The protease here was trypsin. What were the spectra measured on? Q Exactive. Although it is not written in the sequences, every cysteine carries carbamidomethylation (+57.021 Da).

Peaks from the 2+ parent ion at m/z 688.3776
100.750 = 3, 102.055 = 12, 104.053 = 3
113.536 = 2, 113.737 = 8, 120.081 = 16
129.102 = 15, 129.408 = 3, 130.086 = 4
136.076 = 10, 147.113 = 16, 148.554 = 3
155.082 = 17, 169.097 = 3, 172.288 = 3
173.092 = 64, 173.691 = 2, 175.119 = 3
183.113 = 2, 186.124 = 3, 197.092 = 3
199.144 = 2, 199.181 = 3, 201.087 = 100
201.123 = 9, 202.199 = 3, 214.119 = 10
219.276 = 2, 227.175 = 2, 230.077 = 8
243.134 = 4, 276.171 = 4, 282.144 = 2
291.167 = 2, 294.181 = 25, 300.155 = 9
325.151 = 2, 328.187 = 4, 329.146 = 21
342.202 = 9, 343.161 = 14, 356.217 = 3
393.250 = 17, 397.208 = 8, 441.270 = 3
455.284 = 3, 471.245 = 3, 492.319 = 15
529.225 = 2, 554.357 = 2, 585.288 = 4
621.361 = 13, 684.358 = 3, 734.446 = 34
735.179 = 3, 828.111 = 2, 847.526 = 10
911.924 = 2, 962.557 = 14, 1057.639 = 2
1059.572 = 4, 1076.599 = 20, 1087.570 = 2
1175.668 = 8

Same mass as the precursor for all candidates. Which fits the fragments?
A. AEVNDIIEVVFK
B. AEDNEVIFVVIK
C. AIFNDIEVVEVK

Choice A, AEVNDIIEVVFK. Counting the matched b and y ions gives 13 for A, 3 for B and 1 for C.

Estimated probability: 99%
Interpreted peaks:
147.113  y1 +K
294.181  y2 +F
393.250  y3 +V
492.319  y4 +V
621.361  y5 +E
734.446  y6 +I
847.526  y7 +I
962.557  y8 +D
1076.599  y9 +N
1175.668  y10 +V
201.087  b2 +AE
300.155  b3 +V
529.225  b5 +ND
129.102  y1-H2O
130.086  y1-NH3
276.171  y2-H2O
1059.572  y9-NH3
282.144  b3-H2O
173.092  a2
186.124  internal VN-CO
199.144  internal VV
199.181  internal II-CO
214.119  internal VN
227.175  internal II
230.077  internal ND
243.134  internal IE
325.151  internal EVN-H2O
328.187  internal EVV
329.146  internal VND
342.202  internal DII
343.161  internal EVN
356.217  internal IIE
441.270  internal IEVV
455.284  internal IIEV
471.245  internal DIIE
102.055  immonium E
120.081  immonium F